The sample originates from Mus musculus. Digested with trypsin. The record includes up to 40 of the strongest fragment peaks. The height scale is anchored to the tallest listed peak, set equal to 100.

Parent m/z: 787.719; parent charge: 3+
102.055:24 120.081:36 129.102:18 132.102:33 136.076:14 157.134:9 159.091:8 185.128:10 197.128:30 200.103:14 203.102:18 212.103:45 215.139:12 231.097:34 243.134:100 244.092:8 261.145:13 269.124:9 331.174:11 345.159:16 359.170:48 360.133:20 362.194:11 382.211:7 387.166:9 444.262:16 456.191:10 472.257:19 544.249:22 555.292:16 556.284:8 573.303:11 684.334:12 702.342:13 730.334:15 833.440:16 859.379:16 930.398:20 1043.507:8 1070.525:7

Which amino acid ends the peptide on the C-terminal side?
L/I, leucine or isoleucine.

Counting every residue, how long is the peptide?
It contains 20 residues.

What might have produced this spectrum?
AQC(cam)LAWEALEDQLPNFLTEL
Estimated confidence: 0.99

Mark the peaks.
243.134: y2-H2O
359.170: int PNF
212.103: int PN
120.081: imm F
231.097: int TE
132.102: y1
197.128: int LT-H2O
102.055: imm E
544.249: b5
360.133: b3
472.257: int LPNF
203.102: int TE-CO
345.159: int C(cam)LA
833.440: y7
859.379: b7
730.334: b6
200.103: b2
702.342: a6
261.145: y2
215.139: int LT
362.194: y3
573.303: int PNFLT
456.191: b4-NH3
185.128: int LA
387.166: int AWE
157.134: int LA-CO
159.091: imm W
1043.507: b9
244.092: int DQ

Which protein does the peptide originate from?
Sushi domain-containing protein 2 (Susd2, Q9DBX3), residues 288 to 307.

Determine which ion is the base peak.
The peak at m/z 243.134 is the ion y2-H2O, which here means the last 2 residues (EL), charge 1+ after loss of water.

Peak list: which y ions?
y1, y2, y3 and y7.